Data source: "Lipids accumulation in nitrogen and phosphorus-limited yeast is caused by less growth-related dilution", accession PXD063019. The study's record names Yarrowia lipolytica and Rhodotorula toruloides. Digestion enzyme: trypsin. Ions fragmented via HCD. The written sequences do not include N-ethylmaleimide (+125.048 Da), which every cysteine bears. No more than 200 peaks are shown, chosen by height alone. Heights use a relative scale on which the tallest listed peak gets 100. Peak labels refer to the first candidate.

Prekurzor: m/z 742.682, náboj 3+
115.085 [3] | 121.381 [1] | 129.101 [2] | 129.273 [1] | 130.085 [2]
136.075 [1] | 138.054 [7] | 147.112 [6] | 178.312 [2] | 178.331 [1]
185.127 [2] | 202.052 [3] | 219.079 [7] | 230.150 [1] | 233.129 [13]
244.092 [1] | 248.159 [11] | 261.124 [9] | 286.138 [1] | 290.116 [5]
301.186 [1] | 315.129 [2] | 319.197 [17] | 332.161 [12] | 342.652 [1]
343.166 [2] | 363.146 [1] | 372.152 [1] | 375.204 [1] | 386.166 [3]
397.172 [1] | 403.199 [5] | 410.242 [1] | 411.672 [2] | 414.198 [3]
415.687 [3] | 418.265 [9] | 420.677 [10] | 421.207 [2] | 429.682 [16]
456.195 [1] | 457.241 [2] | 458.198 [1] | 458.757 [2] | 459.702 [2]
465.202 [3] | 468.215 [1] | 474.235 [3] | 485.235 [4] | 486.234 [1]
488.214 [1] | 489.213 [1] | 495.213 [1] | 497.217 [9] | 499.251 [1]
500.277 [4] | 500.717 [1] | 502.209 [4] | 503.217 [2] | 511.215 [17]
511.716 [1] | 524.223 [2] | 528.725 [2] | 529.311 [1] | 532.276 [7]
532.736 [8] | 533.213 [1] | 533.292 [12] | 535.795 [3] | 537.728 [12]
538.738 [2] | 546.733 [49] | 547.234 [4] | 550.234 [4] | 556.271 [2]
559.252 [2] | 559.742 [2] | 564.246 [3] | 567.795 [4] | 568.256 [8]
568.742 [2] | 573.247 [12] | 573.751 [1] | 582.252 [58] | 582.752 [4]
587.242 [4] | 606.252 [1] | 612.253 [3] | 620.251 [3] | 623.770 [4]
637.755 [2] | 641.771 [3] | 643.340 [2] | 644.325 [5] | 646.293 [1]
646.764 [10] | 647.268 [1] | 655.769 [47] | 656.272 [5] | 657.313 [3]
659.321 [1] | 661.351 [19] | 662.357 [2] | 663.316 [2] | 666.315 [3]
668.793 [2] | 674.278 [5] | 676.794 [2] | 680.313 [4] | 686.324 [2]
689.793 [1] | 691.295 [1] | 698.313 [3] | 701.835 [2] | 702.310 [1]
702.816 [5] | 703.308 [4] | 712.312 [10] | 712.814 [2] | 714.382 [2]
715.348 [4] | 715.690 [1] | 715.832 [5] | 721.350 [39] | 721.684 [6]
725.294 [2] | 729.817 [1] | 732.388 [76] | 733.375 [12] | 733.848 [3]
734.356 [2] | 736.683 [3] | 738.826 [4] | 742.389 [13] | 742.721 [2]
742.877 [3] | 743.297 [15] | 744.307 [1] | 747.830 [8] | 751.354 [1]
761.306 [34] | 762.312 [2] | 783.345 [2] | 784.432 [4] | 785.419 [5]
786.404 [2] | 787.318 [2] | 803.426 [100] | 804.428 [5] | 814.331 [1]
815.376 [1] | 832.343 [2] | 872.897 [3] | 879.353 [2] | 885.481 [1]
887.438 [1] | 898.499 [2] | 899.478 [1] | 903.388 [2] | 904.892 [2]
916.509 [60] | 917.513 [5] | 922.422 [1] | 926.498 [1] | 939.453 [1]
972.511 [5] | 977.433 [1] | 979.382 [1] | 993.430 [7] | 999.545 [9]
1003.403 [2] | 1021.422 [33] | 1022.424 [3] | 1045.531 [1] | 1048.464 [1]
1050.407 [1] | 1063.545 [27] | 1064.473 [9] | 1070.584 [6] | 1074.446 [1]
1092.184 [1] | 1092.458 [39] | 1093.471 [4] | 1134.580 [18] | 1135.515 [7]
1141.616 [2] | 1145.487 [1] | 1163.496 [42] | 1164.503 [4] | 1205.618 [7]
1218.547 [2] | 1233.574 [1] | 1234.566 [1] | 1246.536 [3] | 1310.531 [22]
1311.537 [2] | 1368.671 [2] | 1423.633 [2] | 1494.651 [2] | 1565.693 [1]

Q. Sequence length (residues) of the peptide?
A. Its length is 21 residues.

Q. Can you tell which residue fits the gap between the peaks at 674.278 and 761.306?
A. The spacing of 87.028 matches serine (S), whose residue mass is 87.032.

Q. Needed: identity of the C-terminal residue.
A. It is lysine (K).

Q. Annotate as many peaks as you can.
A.
mz,ion
129.101,y1-H2O
130.085,y1-NH3
136.075,immonium Y
147.112,y1
185.127,internal LA
219.079,internal AM[Oxidation]
230.150,y2-H2O
233.129,internal PY-CO
244.092,internal QD
248.159,y2
261.124,internal PY
286.138,internal DVA
290.116,internal AAM[Oxidation]
301.186,y3-H2O
315.129,internal AQD
319.197,y3
332.161,internal PYA
372.152,b7-H2O++
386.166,internal AAQD
403.199,internal PYAA
414.198,internal AQDV
418.265,y4
420.677,b8-H2O++
429.682,b8++
458.198,b4
458.757,y9++
500.277,y10-CH4SO++
502.209,b9-H2O++
511.215,b9++
511.716,b9++ isotope
532.276,y10++
533.292,y5
535.795,y11-CH4SO++
537.728,b10-H2O++
546.733,b10++
547.234,b10++ isotope
550.234,internal PYAAM[Oxidation]
567.795,y11++
573.247,b11-H2O++
573.751,b11-H2O++ isotope
582.252,b11++
582.752,b11++ isotope
587.242,b5
643.340,y6-H2O
644.325,y6-NH3
646.764,b12-H2O++
647.268,b12-H2O++ isotope
655.769,b12++
656.272,b12++ isotope
661.351,y6
662.357,y6 isotope
663.316,internal PYAAM[Oxidation]L
674.278,b6
703.308,b13-H2O++
712.312,b13++
712.814,b13++ isotope
714.382,y7-H2O
721.350,prec-CH4SO+++
721.684,prec-CH4SO+++ isotope
732.388,y7
733.375,y14++
736.683,prec-H2O+++
738.826,b14-H2O++
747.830,b14++
761.306,b7
762.312,b7 isotope
783.345,b15++
785.419,y8-H2O
786.404,y8-NH3
803.426,y8
804.428,y8 isotope
898.499,y9-H2O
899.478,y9-NH3
904.892,b17++
916.509,y9
917.513,y9 isotope
993.430,a9
999.545,y10-CH4SO
1003.403,b9-H2O
1021.422,b9
1022.424,b9 isotope
1045.531,y10-H2O
1063.545,y10
1070.584,y11-CH4SO
1074.446,b10-H2O
1092.458,b10
1093.471,b10 isotope
1134.580,y11
1141.616,y12-CH4SO
1145.487,b11-H2O
1163.496,b11
1164.503,b11 isotope
1205.618,y12
1246.536,b12-CH4SO
1310.531,b12
1311.537,b12 isotope
1368.671,y13
1494.651,b14
1565.693,b15

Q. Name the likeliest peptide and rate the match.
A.
1. ADRDESSPYAAM[Oxidation]LAAQDVATK, probability 99%

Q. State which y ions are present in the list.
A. y1, y2, y3, y4, y5, y6, y7, y8, y9, y10, y11, y12, y13 and y14.